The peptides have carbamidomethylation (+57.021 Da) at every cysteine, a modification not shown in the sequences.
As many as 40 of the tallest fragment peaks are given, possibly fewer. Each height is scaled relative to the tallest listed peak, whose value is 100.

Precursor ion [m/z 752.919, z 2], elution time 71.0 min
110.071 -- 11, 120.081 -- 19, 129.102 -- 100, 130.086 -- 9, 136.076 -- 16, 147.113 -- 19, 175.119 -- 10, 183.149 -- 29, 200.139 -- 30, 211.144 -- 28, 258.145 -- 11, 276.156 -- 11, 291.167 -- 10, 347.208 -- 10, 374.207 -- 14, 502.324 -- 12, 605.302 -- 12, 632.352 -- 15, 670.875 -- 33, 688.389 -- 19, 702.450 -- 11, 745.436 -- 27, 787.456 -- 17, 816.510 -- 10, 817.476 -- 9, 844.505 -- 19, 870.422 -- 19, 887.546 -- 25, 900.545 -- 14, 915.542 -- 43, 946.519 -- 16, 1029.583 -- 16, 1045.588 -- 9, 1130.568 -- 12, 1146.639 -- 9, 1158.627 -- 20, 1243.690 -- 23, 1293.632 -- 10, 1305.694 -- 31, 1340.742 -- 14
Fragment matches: 129.102 -> y1-H2O | 1305.694 -> y11 | 200.139 -> b2 | 1158.627 -> y10 | 688.389 -> y6 | 120.081 -> Imm-F | 147.113 -> y1 | 787.456 -> y7 | 1029.583 -> y9 | 900.545 -> y8 | 502.324 -> y4 | 276.156 -> y2 | 258.145 -> y2-H2O | 347.208 -> b3 | 130.086 -> y1-NH3
Proposed peptide: AKFEELVADLIEK
Conf.: 99%
Matched intensity: 44%; Backbone bonds with an ion: 9 of 12; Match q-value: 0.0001; Observed mass: 1503.823 Da; Order not shown by the fragments: A1-K2, A8-D9
Likely interfering peptide: RFQTVIVAPPTVEDTISILR, 3+, precursor 752.43. Ions: 175.119 -> y1 | 632.352 -> b5 | 702.450 -> y6 | 745.436 -> b6 | 817.476 -> y7 | 844.505 -> b7 | 915.542 -> b8 | 946.519 -> y8 | 1045.588 -> y9 | 1146.639 -> y10 | 1243.690 -> y11 | 1340.742 -> y12

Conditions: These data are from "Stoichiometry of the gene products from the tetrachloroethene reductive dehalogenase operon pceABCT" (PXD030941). The sample material stems from Dehalobacter restrictus. Protein cleavage by trypsin. The fragmentation method was HCD, and the measurements were made on Orbitrap Exploris 480.